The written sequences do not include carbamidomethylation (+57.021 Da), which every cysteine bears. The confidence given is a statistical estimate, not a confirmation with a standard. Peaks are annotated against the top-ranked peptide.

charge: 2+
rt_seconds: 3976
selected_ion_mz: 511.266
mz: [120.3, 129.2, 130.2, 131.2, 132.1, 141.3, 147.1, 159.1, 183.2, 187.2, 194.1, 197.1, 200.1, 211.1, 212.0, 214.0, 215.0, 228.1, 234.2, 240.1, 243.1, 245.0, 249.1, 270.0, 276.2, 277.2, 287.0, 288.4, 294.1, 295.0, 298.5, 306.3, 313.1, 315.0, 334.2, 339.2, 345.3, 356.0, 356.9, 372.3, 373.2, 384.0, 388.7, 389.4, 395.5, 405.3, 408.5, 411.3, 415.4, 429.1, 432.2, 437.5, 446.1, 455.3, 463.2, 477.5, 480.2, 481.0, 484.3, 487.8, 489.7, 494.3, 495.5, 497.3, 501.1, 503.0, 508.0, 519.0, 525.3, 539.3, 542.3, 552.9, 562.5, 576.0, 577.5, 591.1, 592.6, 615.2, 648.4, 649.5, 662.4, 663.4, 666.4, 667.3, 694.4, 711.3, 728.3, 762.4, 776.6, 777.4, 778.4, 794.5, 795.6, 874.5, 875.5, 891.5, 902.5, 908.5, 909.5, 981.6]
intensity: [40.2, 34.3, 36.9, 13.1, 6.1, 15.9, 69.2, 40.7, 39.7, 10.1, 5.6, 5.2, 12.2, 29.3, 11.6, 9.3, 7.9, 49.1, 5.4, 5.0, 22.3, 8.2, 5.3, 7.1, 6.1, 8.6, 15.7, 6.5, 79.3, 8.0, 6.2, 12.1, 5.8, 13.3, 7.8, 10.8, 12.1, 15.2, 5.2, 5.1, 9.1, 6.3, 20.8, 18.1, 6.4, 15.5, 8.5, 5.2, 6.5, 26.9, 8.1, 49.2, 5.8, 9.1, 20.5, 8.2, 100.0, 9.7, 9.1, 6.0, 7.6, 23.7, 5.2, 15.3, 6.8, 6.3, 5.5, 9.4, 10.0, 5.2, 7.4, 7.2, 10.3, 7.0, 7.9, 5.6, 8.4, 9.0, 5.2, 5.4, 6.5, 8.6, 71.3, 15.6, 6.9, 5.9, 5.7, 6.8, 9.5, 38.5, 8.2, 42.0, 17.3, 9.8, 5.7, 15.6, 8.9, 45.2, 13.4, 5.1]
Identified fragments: y1 at 147.1, y2 at 294.1, y3 at 480.2, y4 at 666.4, y5 at 794.5, y6 at 908.5, b2 at 228.1, b4 at 542.3, b5 at 728.3, y1-H2O at 129.2, y2-H2O at 276.2, y2-NH3 at 277.2, b2-NH3 at 211.1, b3-NH3 at 339.2, b4-NH3 at 525.3, b5-NH3 at 711.3, a2 at 200.1, imm(F) at 120.3, imm(W) at 159.1, y3 isotope at 481.0, y4 isotope at 667.3, y5 isotope at 795.6, y6 isotope at 909.5
Best candidate: LNQWWFK 99%
Mods: none
Molecular formula: C52H68N12O10
Monoisotopic mass: 1020.5181 Da
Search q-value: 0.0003
Protein: Cytochrome c oxidase subunit 2 (Mchl_3587, B7KVJ9)
Species: Methylorubrum extorquens
Measured neutral mass: 1020.517 Da
Order taken from the database: none

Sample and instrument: Sample source (organism): Methylorubrum extorquens PA1. Sample details: strain: PA1; material: bacterial cells. The proteins were cleaved with trypsin. Fragment spectra were generated by HCD and measured on Orbitrap Fusion. Fragment masses are of low resolution, good to about 0.5 m/z.